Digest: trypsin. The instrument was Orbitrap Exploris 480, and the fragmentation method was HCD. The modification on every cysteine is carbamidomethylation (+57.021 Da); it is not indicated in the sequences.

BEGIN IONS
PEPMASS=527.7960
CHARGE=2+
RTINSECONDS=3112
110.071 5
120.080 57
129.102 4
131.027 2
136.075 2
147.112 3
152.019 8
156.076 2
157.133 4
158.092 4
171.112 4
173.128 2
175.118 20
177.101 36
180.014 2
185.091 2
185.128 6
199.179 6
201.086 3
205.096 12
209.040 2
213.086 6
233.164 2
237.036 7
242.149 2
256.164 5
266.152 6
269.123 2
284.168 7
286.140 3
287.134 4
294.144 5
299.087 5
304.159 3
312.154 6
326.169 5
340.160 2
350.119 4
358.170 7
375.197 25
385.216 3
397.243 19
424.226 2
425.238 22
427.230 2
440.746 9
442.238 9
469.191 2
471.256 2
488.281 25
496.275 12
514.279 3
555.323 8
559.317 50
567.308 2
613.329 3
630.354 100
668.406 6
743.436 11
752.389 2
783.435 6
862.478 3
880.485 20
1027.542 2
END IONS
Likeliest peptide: [Gln->pyro-Glu]-QSLIAAIAER
Estimated confidence: near certain, 99%
Modifications: cyclisation to pyroglutamate on the N-terminus | Monoisotopic mass: 1053.5819 Da | Precursor mass error: -4.2 ppm | Share of listed intensity explained: 55% | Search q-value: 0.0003 | Precursor neutral mass: 1053.577 Da | Stretches of unproven order: Q1-L3
Fragment matches: 157.133 (int(IA-CO)) | 158.092 (y1-NH3) | 175.118 (y1) | 185.128 (int(IA)) | 201.086 (int(AE)) | 256.164 (int(IAA)) | 287.134 (y2-NH3) | 294.144 (b3-H2O) | 304.159 (y2) | 312.154 (b3) | 358.170 (y3-NH3) | 375.197 (y3) | 397.243 (a4) | 425.238 (b4) | 471.256 (y4-NH3) | 488.281 (y4) | 496.275 (b5) | 559.317 (y5) | 567.308 (b6) | 613.329 (y6-NH3) | 630.354 (y6) | 743.436 (y7)